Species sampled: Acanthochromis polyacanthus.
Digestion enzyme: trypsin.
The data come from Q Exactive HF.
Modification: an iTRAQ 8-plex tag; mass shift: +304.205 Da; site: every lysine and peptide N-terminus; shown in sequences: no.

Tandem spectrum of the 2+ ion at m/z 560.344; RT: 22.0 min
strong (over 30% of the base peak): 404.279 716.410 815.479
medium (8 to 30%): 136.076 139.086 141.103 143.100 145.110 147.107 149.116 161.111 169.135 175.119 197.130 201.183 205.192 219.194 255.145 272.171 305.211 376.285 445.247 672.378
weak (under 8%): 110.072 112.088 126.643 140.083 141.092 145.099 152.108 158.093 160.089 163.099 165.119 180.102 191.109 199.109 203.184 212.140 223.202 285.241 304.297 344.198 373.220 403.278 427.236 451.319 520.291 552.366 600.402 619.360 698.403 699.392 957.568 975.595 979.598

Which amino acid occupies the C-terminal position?
Arginine (R)

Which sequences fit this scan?
VPVFTPR
Match probability: 0.99

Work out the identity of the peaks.
112.088 Imm-R-NH3 | 158.093 y1-NH3 | 169.135 internal-PV-CO | 175.119 y1 | 197.130 internal-PV | 199.109 internal-TP | 255.145 y2-NH3 | 272.171 y2 | 305.211 whole tag | 344.198 internal-PVF | 373.220 y3 | 376.285 a1 | 404.279 b1 | 445.247 internal-PVFT | 520.291 y4 | 600.402 b3 | 619.360 y5 | 698.403 y6-H2O | 699.392 y6-NH3 | 716.410 y6

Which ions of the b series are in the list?
b1 and b3.